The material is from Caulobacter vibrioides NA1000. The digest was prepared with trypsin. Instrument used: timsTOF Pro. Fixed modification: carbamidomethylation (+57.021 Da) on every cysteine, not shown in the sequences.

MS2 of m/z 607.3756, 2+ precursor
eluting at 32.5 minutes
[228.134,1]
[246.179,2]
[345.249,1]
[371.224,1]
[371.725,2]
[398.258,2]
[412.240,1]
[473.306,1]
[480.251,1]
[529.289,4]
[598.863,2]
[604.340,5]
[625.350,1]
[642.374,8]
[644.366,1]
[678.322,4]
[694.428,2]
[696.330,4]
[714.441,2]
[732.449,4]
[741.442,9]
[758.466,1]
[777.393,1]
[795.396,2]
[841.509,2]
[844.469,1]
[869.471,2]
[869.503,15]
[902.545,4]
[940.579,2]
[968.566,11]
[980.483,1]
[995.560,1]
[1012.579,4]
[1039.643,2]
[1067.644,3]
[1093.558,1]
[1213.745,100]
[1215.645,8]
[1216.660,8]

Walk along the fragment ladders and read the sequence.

With a charge of 2+, the precursor at m/z 607.3756 amounts to 1212.737 Da as a neutral molecule.

y ladder (C-terminus first), start = water + proton (19.018):
y2 246.179: +227.161 = a gap (could be K + V, in either order)
y3 345.249: +99.070 = V
y4 473.306: +128.057 = Q
Step from the last y ion to MH+: 740.44 = unidentified residues

Take a proton (1.007) as the start and read the b series from the N-terminus:
b ion 529.289: +528.282 = unidentified residues
b ion 642.374: +113.085 = L/I
b ion 741.442: +99.068 = V
b ion 869.503: +128.061 = Q
b ion 968.566: +99.063 = V
b ion 1067.644: +99.078 = V
MH+ less water exceeds the last b ion by 128.09, corresponding to K

Combined: {528.282}LVQVVK. These steps give only the mass of each gap. L = Leu or Ile.

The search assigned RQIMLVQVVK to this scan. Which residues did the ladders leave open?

The gap of 528.282 is RQIM, calculated 528.284.
Peptide mass: 1212.738 Da (calculated).

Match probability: 0.99
Peak labels: 246.179 = y2, 345.249 = y3, 371.224 = b6²⁺, 473.306 = y4, 529.289 = b4, 598.863 = p-NH3²⁺, 625.350 = b5-NH3, 642.374 = b5, 741.442 = b6, 841.509 = a7, 869.503 = b7, 940.579 = a8, 968.566 = b8, 1039.643 = a9, 1067.644 = b9, 1213.745 = p